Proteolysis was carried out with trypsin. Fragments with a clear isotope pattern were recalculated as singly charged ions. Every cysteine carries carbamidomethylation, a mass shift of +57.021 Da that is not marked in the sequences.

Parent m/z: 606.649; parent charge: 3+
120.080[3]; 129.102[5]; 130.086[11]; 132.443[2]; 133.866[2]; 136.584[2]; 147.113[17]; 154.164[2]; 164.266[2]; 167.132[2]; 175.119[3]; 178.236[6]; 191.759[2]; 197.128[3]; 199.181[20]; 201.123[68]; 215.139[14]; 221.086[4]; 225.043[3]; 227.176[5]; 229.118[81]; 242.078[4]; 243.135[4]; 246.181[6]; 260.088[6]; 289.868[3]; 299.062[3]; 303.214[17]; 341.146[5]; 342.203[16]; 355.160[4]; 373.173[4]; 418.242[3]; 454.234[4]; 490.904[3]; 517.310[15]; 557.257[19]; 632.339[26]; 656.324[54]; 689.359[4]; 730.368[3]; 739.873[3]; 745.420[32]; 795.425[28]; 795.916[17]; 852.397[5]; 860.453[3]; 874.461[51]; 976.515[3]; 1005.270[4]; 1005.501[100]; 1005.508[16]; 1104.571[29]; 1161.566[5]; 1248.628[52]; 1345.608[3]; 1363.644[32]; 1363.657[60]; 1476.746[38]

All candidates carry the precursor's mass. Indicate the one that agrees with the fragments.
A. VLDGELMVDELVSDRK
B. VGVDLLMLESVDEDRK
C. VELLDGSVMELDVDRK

Answer: C, VELLDGSVMELDVDRK.

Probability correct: 0.99
Peak assignments:
m/z 129.102: y1-H2O
m/z 130.086: y1-NH3
m/z 147.113: y1
m/z 199.181: internal LL-CO
m/z 201.123: a2
m/z 215.139: internal EL-CO
m/z 227.176: internal LL
m/z 229.118: b2
m/z 242.078: internal DGS-H2O
m/z 243.135: internal EL
m/z 260.088: internal DGS
m/z 303.214: y2
m/z 342.203: b3
m/z 373.173: internal LDGS
m/z 418.242: y3
m/z 517.310: y4
m/z 632.339: y5
m/z 730.368: y13-NH3++
m/z 745.420: y6
m/z 795.425: y14++
m/z 874.461: y7
m/z 1005.501: y8
m/z 1104.571: y9
m/z 1248.628: y11
m/z 1363.657: y12
m/z 1476.746: y13